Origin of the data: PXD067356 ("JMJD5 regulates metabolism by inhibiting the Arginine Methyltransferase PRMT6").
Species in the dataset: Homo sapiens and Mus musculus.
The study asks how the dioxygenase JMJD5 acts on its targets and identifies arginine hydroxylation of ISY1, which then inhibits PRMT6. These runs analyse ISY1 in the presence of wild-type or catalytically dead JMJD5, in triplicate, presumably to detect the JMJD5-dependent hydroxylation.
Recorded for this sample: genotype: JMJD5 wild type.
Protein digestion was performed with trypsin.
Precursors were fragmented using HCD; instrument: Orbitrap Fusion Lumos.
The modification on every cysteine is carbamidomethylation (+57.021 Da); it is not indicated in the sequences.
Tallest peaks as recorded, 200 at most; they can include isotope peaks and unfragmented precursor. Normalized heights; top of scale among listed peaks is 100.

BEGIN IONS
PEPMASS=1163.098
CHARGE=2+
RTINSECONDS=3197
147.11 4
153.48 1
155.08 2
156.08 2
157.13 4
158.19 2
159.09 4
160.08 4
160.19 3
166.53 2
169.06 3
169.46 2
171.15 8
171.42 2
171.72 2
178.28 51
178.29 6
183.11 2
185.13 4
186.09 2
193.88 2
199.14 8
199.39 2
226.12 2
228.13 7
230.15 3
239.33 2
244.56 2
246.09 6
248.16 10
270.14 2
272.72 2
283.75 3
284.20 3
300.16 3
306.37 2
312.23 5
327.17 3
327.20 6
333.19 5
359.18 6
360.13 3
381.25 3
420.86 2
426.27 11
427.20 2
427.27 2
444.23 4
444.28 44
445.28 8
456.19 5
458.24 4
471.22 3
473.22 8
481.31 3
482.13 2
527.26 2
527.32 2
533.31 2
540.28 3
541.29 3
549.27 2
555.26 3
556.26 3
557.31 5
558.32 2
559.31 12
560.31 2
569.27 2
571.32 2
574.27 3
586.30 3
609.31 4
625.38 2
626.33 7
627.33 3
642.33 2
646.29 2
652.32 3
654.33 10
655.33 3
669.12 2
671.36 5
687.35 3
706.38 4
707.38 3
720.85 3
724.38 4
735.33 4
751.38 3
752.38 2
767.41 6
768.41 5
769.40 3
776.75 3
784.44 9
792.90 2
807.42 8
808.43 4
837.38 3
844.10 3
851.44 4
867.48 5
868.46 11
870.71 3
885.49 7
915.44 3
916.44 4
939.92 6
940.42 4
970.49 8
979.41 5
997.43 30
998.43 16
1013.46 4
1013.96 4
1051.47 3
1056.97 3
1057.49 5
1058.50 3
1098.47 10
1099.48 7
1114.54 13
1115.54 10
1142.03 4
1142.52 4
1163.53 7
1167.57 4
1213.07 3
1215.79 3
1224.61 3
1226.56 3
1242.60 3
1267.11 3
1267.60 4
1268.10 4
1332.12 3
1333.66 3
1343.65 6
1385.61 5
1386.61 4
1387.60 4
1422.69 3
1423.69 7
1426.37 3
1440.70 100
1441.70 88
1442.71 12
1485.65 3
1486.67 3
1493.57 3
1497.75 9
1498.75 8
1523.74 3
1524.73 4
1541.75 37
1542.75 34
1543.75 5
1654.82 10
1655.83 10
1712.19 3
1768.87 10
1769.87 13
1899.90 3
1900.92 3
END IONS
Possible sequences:
* VVLNMNLTPTQGSYTFDPVTK - 99%
Modifications: none | Chemical formula: C104H165N25O33S | Calculated mass: 2324.1722 Da | Explained intensity: 58% | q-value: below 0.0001 | Measured neutral mass: 2324.181 Da
Ion assignments:
1440.70  y13
1441.70  y13 13C
444.28  y4
1541.75  y14
1542.75  y14 13C
1769.87  y16 13C
1114.54  y10
559.31  y5
1442.71  y13 13C2
868.46  b8-NH3
426.27  b4
1115.54  y10 13C
654.33  b6-NH3
1654.82  y15
248.16  y2
1768.87  y16
1655.83  y15 13C
784.44  b7
171.15  a2
473.22  internal-LNMN
807.42  y7
970.49  y8
445.28  y4 13C
199.14  b2
228.13  internal-LN
885.49  b8
327.20  internal-VLN
1343.65  y12
767.41  b7-NH3
359.18  internal-LNM
246.09  internal-NM
312.23  b3
867.48  b8-H2O
768.41  b7-NH3 13C
1543.75  y14 13C2
557.31  b5
671.36  b6
458.24  internal-VLNM
706.38  y6
808.43  y7 13C
147.11  y1
1524.73  y14-NH3
327.17  internal-PTQ
1242.60  y11
360.13  internal-NMN
540.28  b5-NH3
1523.74  y14-H2O
300.16  internal-TPT
230.15  y2-H2O
655.33  b6-NH3 13C
1422.69  y13-H2O
471.22  internal-PTQGS
707.38  y6 13C
720.85  y13^2
560.31  y5 13C
427.27  b4 13C
186.09  internal-QG
558.32  b5 13C